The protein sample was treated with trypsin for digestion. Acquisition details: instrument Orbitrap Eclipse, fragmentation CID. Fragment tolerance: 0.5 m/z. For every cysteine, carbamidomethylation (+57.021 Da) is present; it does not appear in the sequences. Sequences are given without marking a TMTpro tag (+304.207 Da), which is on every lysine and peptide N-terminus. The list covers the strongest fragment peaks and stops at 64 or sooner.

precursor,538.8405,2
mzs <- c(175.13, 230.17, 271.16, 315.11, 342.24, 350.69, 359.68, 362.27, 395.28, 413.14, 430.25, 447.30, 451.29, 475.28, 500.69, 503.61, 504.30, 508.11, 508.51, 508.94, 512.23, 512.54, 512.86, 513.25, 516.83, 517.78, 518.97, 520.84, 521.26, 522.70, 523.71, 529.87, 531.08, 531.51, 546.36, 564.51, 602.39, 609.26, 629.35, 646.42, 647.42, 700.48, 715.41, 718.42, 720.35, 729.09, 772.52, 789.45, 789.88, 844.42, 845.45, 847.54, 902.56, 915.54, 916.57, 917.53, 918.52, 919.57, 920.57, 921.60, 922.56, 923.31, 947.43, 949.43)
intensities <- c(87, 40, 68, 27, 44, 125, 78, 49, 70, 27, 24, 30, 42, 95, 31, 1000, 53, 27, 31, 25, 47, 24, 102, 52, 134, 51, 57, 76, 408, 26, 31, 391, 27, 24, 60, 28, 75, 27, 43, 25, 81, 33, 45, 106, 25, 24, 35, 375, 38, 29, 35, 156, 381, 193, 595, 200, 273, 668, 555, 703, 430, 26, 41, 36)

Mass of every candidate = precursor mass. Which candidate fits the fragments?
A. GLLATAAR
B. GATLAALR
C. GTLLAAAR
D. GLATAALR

D - GLATAALR. Matched b and y ions by option: 6 for A, 9 for B, 4 for C and 13 for D.

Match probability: 0.99
Ion assignments: 175.13 -> y1, 271.16 -> y2-17, 342.24 -> y3-17, 362.27 -> b1, 430.25 -> y4, 447.30 -> a2, 475.28 -> b2, 513.25 -> y5-18, 529.87 -> precursor-18^2+, 546.36 -> b3, 602.39 -> y6, 629.35 -> b4-18, 647.42 -> b4, 700.48 -> b5-18, 715.41 -> y7, 718.42 -> b5, 789.45 -> b6, 902.56 -> b7